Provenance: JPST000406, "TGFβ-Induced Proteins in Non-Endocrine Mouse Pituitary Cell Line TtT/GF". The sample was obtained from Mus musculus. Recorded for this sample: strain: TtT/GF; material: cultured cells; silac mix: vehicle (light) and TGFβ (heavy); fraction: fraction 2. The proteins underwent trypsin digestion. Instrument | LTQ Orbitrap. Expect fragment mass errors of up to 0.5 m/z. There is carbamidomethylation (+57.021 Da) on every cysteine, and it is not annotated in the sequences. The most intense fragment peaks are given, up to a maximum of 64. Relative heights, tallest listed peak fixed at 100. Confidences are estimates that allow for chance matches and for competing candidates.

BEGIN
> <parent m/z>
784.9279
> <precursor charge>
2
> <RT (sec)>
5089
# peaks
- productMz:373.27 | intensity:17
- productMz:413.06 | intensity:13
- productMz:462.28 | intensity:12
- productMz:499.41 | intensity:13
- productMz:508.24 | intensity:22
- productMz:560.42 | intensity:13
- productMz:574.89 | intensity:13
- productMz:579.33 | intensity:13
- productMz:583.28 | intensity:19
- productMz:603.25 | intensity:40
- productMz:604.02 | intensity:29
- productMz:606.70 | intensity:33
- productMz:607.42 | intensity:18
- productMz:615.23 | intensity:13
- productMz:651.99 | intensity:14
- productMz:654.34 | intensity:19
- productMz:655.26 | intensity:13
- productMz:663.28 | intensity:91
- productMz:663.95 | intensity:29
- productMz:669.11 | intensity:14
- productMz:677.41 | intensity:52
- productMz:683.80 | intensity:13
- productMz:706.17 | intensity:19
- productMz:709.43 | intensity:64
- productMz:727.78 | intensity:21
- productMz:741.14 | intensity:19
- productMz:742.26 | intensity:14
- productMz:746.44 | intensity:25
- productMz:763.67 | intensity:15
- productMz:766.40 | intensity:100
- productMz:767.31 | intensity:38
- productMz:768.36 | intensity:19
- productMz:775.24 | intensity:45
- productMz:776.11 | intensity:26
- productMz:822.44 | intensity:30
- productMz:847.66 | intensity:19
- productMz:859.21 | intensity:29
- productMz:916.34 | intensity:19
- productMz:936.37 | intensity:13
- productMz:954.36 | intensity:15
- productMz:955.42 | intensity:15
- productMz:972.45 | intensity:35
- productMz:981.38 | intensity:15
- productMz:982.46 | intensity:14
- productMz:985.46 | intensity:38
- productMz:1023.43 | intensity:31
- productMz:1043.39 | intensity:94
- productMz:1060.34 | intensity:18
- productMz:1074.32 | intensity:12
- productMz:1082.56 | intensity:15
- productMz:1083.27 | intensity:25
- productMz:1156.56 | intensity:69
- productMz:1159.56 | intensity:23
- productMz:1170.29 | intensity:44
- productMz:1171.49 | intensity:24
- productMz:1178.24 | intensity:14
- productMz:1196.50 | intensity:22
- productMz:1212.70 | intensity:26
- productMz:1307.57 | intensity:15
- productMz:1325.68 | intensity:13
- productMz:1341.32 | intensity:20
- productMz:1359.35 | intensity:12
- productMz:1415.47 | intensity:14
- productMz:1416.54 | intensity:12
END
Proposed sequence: EIGLLADEIEIYGK[Label:13C(6)], probability 0.99
Formula: C65[13C]6H115N15O24 | Mass error: -1.8 ppm | Order not shown by the fragments: E1-I2, G3-L4, D7-I9, Y12-K14
Identified fragments:
- y3, 373.27
- b4, 413.06
- b5-H2O, 508.24
- b6-H2O, 579.33
- y5, 615.23
- y12^2+, 663.95
- b9-H2O, 936.37
- b9, 954.36
- y8-NH3, 955.42
- y8, 972.45
- y9, 1043.39
- b10, 1083.27
- y10, 1156.56
- b11, 1196.50